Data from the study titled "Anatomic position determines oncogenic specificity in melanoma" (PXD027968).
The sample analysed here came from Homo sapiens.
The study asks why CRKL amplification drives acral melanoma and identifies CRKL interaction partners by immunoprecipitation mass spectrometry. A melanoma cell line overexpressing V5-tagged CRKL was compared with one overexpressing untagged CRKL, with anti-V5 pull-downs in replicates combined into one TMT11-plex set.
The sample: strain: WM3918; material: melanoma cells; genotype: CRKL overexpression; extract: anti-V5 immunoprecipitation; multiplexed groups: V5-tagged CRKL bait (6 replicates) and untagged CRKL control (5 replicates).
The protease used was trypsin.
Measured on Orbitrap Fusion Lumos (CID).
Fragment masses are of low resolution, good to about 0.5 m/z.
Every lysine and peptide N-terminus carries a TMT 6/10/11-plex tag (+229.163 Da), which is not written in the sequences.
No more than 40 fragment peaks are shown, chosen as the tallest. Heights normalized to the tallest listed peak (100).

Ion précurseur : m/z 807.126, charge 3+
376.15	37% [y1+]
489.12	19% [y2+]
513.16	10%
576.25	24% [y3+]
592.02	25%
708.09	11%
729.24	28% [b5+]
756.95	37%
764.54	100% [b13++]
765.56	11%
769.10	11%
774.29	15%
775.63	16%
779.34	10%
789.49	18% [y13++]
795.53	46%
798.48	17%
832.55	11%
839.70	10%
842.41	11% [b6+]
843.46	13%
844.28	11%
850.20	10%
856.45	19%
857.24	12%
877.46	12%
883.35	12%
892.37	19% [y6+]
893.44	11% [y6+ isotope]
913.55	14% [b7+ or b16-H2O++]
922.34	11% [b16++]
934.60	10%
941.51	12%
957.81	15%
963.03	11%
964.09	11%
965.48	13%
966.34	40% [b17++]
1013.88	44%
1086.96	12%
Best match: MLALALAESAQQASTQSLK
Match confidence: highly likely, 90%
Monoisotopic mass: 2418.3558 Da | Protein match: Rho GTPase-activating protein 32 (ARHGAP32, A7KAX9) | Position in protein: 1042-1060 | Order not fixed by the main ion series: M1-A5, A7-A13, S14-Q16